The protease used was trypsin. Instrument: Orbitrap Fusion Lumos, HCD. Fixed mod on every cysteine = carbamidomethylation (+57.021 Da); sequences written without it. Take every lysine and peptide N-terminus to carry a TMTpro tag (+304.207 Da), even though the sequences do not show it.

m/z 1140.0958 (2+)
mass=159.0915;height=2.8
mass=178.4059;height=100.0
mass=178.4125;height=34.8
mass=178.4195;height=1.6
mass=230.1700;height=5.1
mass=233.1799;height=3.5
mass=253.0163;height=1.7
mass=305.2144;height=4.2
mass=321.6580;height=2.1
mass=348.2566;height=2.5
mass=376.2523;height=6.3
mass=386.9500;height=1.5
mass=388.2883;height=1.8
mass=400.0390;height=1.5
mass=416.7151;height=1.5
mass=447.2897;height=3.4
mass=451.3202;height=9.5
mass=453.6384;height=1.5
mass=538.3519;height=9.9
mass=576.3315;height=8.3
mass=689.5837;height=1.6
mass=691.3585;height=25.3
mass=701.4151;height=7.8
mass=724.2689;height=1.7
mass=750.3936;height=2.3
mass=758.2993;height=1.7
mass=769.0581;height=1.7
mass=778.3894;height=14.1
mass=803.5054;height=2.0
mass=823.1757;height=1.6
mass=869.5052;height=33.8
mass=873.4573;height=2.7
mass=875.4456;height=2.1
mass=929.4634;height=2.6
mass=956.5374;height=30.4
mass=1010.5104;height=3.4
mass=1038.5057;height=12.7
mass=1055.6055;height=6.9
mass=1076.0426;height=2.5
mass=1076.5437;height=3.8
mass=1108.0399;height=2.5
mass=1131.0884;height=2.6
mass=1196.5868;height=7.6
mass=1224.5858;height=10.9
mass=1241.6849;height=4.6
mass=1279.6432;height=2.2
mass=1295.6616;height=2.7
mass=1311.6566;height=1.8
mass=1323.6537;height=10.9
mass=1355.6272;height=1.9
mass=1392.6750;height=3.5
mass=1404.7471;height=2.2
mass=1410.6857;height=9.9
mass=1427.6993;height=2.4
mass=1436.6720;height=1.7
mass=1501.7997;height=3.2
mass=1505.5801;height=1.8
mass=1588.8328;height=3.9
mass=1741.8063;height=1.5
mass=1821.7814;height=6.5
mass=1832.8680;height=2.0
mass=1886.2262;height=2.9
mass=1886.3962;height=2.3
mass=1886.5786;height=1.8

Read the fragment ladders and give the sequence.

The 2+ precursor at m/z 1140.0958 corresponds to a neutral mass of 2278.177 Da.

Reading from the C-terminal end, the y series starts at water plus a proton (19.018):
y1 451.3202: +432.3024 = K(+304.21)
y2 538.3519: +87.0317 = S
y3 701.4151: +163.0632 = Y
y5 869.5052: +168.0901 = a gap that fits A + P (order open)
y6 956.5374: +87.0322 = S
y7 1055.6055: +99.0681 = V
y8 1241.6849: +186.0794 = W
y9 1404.7471: +163.0622 = Y
y10 1501.7997: +97.0526 = P
y11 1588.8328: +87.0331 = S
Last y ion to whole peptide (MH+): 690.35 = unidentified residues

b series, N-terminal residue first, counted from a proton (1.007):
b1 376.2523: +375.2450 = A with the terminal +304.21
b2 447.2897: +71.0374 = A
b3 576.3315: +129.0418 = E
b4 691.3585: +115.0270 = D
b5 778.3894: +87.0309 = S
b6 875.4456: +97.0562 = P
b7 1038.5057: +163.0601 = Y
b8 1224.5858: +186.0801 = W
b9 1323.6537: +99.0679 = V
b10 1410.6857: +87.0320 = S

Sequence with mass gaps: AAEDSPYWVS{168.0901}YSK.

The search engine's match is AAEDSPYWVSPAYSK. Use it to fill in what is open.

PA accounts for the 168.0901 gap (calc. 168.090).
Whole peptide: calculated 2278.177 Da, measured 2278.177.

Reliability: 99%
Matched peaks:
451.3202,y(1)
538.3519,y(2)
701.4151,y(3)
869.5052,y(5)
956.5374,y(6)
1055.6055,y(7)
1241.6849,y(8)
1404.7471,y(9)
1501.7997,y(10)
1588.8328,y(11)
376.2523,b(1)
447.2897,b(2)
576.3315,b(3)
691.3585,b(4)
778.3894,b(5)
875.4456,b(6)
1038.5057,b(7)
1224.5858,b(8)
1323.6537,b(9)
1410.6857,b(10)
1392.6750,b(10)-H2O
348.2566,a(1)
750.3936,a(5)
1010.5104,a(7)
1196.5868,a(8)
1295.6616,a(9)
1131.0884,p-H2O^2
159.0915,immonium W
305.2144,cleaved tag